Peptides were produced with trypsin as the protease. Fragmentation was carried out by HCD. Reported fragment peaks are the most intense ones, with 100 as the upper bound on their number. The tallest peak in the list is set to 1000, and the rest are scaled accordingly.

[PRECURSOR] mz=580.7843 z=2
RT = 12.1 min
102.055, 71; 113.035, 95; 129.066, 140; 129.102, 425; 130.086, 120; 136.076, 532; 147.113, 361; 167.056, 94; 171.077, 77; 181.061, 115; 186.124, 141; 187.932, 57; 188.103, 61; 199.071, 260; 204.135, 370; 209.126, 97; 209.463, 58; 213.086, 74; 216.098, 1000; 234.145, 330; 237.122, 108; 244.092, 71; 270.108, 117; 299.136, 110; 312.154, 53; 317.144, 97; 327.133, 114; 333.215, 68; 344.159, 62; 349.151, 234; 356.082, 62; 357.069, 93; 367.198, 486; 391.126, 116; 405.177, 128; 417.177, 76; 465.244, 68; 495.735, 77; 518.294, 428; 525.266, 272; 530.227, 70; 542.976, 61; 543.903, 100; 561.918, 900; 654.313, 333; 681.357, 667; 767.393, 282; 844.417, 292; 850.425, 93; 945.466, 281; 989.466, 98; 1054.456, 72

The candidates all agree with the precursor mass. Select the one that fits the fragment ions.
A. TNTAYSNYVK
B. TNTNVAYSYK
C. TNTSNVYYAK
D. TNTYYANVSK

Option: D; peptide: TNTYYANVSK. Compare the matched b and y ions: 5 for A, 5 for B, 5 for C and 9 for D.

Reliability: 0.99
Interpreted peaks: y1-18 = 129.102, y1-17 = 130.086, imm. Y = 136.076, y1 = 147.113, a2 = 188.103, b2-17 = 199.071, b2 = 216.098, y2 = 234.145, b3-18 = 299.136, b3 = 317.144, YY internal = 327.133, y3 = 333.215, YAN internal = 349.151, y5 = 518.294, y6 = 681.357, y7 = 844.417, y8 = 945.466